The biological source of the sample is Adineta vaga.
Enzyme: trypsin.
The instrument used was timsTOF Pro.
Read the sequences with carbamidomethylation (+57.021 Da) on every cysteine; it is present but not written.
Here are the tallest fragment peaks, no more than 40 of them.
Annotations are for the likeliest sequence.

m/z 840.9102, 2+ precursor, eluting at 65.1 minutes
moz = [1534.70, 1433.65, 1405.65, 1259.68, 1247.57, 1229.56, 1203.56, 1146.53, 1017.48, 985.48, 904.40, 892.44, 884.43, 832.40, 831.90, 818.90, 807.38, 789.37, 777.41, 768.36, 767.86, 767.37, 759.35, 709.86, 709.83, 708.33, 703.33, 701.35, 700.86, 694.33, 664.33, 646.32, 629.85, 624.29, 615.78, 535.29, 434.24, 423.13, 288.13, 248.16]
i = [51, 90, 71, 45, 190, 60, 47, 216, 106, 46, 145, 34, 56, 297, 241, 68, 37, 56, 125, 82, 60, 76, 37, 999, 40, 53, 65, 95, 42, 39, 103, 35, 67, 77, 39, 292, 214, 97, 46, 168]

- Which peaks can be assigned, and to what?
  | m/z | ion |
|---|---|
| 248.16 | y2 |
| 434.24 | y3 |
| 535.29 | y4 |
| 664.33 | y5 |
| 777.41 | y6 |
| 892.44 | y7 |
| 629.85 | y10++ |
| 709.86 | y11++ |
| 767.37 | y12++ |
| 423.13 | b3 |
| 789.37 | b6 |
| 904.40 | b7 |
| 1017.48 | b8 |
| 1146.53 | b9 |
| 1247.57 | b10 |
| 624.29 | b10++ |
| 1433.65 | b11 |
| 1534.70 | b12 |
| 767.86 | b12++ |
| 646.32 | y5-H2O |
| 700.86 | y11-H2O++ |
| 701.35 | y11-NH3++ |
| 1229.56 | b10-H2O |
| 615.78 | b10-NH3++ |
| 708.33 | b11-H2O++ |
| 831.90 | prec-H2O++ |
| 832.40 | prec-NH3++ |
| 288.13 | int(TW) |
| 768.36 | b12++ isotope |

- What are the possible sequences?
  FDCPIRDIETWTK 0.99

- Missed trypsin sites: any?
  Missed after R6; count 1.